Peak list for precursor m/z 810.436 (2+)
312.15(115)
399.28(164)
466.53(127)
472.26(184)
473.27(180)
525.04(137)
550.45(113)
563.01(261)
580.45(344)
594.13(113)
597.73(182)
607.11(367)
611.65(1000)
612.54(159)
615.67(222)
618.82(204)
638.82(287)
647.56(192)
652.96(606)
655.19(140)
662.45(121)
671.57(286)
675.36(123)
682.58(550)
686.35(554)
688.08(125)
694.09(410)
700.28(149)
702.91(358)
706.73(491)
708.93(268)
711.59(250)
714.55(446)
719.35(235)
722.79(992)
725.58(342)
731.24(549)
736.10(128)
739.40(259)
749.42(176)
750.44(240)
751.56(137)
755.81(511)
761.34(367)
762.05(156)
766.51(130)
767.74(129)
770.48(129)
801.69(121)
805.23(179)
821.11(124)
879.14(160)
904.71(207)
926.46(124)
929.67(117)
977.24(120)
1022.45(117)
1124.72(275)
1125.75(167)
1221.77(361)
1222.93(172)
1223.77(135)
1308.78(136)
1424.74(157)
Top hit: VPDSPPQLDAKPEVK
Reliability: high
Next best: none
Mods: none; Formula: C72H118N18O24; Theoretical neutral mass: 1618.8566 Da; Share of listed intensity explained: 24%; Backbone bonds with an ion: 7 of 14; Measured neutral mass: 1618.857 Da
Explained peaks: b3 at 312.15, b4 at 399.28, y4 at 472.26, y10(2+) at 563.01, y11(2+) at 611.65, y12(2+) at 655.19, y6 at 671.57, b13(2+) at 688.08, y14(2+) at 761.34, prec-18(2+) at 801.69, y10 at 1124.72, y10 isotope at 1125.75, y11 at 1221.77, y11 isotope at 1222.93, y12 at 1308.78

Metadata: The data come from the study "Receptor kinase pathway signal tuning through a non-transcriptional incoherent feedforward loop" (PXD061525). Derived from Arabidopsis thaliana. Experimental condition: treatment: CLE45 peptide; material: roots; dose: 20 nM; time: 3 h treatment; extract: anti-GFP immunoprecipitate, gel lane 15-250 kDa. Proteins were digested with trypsin. The instrument used was Orbitrap Fusion. Expect fragment mass errors of up to 0.5 m/z.